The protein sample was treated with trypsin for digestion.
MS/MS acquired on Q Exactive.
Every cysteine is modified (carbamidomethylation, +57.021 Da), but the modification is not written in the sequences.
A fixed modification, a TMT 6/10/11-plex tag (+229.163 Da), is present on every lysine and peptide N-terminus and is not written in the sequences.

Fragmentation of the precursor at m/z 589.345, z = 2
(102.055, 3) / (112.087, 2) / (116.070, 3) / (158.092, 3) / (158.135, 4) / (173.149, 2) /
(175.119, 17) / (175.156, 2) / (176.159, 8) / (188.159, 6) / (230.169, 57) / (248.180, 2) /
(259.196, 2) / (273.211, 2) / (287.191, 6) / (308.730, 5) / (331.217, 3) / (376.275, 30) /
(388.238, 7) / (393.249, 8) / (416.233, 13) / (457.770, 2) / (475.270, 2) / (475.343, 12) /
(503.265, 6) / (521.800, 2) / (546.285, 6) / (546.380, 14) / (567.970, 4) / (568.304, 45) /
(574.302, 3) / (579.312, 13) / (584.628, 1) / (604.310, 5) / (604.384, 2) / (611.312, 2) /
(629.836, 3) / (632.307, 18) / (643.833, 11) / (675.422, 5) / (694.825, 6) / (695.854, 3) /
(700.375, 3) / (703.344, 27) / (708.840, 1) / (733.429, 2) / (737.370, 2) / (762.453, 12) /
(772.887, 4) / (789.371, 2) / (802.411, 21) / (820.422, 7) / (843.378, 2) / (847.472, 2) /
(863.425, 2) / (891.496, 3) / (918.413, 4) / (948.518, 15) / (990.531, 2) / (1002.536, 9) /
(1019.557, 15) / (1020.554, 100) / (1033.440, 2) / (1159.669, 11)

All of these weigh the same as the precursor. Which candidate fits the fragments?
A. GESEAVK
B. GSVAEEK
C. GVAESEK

A fits best. Matched b and y ion counts: 12 for A, 4 for B and 4 for C.

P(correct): 0.99
Identified fragments:
  102.055 E immonium
  230.169 cleaved tag
  259.196 a1
  287.191 b1
  376.275 y1
  388.238 a2
  416.233 b2
  475.270 a3
  475.343 y2
  503.265 b3
  546.380 y3
  604.310 a4
  632.307 b4
  675.422 y4
  703.344 b5
  762.453 y5
  802.411 b6
  891.496 y6